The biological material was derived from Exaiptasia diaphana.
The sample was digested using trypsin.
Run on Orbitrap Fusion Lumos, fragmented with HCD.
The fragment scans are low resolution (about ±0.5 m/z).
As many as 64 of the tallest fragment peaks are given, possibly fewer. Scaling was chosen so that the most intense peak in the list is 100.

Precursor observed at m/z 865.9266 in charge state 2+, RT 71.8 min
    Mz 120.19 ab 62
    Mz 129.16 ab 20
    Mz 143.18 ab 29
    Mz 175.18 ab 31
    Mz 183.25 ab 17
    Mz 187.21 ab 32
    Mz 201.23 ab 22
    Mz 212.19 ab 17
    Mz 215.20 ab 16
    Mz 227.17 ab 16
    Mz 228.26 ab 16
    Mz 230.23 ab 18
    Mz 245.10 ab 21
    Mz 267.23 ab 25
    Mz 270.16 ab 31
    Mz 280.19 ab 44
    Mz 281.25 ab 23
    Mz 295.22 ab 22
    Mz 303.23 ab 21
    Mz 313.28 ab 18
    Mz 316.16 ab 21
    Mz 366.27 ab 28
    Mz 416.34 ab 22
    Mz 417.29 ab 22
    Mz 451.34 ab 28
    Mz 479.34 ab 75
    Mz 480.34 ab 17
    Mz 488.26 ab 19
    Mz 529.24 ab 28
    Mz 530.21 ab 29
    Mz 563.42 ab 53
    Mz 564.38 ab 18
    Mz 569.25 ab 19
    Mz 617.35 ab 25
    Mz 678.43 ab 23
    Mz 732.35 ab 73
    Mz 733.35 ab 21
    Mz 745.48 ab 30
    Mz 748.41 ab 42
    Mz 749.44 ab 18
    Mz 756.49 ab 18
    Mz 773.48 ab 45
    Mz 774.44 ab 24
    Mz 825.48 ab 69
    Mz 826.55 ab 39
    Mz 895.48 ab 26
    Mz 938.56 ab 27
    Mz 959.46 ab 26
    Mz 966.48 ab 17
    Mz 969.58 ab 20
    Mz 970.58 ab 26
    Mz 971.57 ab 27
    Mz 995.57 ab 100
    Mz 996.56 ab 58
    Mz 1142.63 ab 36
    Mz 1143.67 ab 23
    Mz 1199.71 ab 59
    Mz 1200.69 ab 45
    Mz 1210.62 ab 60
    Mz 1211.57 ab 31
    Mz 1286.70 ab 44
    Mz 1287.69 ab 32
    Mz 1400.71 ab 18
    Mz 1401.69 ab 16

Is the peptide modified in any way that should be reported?
None to report.

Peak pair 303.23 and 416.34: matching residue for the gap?
The gap equals 113.11 and corresponds to leucine or isoleucine (L/I), which has a residue mass of 113.08.

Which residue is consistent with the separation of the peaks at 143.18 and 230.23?
The spacing of 87.05 matches serine (S), whose residue mass is 87.03.

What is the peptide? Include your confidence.
AASTNSGFGIFDFLQR - 0.99

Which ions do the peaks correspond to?
175.18: y1 | 303.23: y2 | 416.34: y3 | 563.42: y4 | 678.43: y5 | 825.48: y6 | 938.56: y7 | 995.57: y8 | 1142.63: y9 | 1199.71: y10 | 1286.70: y11 | 1400.71: y12 | 143.18: b2 | 230.23: b3 | 212.19: b3-18 | 313.28: b4-18 | 417.29: a5 | 120.19: imm F | 564.38: y4+i | 826.55: y6+i | 996.56: y8+i | 1143.67: y9+i | 1200.69: y10+i | 1287.69: y11+i | 1401.69: y12+i

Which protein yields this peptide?
Caspase-8 (A0A913WQQ8), residues 137 to 152.